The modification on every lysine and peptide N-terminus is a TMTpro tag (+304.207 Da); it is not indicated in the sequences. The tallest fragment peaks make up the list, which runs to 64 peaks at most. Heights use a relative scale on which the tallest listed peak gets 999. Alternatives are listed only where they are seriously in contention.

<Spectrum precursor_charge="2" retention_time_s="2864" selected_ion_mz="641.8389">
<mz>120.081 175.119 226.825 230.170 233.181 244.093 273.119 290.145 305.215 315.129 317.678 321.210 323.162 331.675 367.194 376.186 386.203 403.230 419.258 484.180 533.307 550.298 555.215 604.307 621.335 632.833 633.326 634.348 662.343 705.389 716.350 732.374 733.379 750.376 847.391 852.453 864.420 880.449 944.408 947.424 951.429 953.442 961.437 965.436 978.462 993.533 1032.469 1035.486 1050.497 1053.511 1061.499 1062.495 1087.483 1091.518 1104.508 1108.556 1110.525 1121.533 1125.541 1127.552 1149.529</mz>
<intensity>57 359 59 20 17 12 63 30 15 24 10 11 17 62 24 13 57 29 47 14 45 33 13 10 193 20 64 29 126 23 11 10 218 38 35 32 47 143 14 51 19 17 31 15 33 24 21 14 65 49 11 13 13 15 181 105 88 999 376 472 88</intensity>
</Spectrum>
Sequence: NNEAFLDR [99%]
Formula: C49[13C]7H88N14[15N]2O18 | Error: -0.4 ppm | Explained intensity: 39% | Bond coverage: 7 of 7 | Measured neutral mass: 1281.663 Da | Order not shown by the fragments: none
Fragment annotation: 175.119 -> y1, 733.379 -> b4, 621.335 -> y5, 880.449 -> b5, 662.343 -> b3, 1108.556 -> b7, 633.326 -> prec-NH3++, 273.119 -> y2-NH3, 386.203 -> y3-NH3, 120.081 -> imm. F, 419.258 -> b1, 864.420 -> y7, 750.376 -> y6, 847.391 -> y7-NH3, 550.298 -> y4, 852.453 -> a5, 290.145 -> y2, 634.348 -> a3, 403.230 -> y3, 315.129 -> int(NEA), 993.533 -> b6, 705.389 -> a4, 632.833 -> prec-H2O++, 305.215 -> tag ion, 376.186 -> int(FLD), 716.350 -> b4-NH3, 604.307 -> y5-NH3, 732.374 -> y6-H2O

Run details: The protein sample was treated with trypsin for digestion. Spectra were acquired on Orbitrap Fusion Lumos.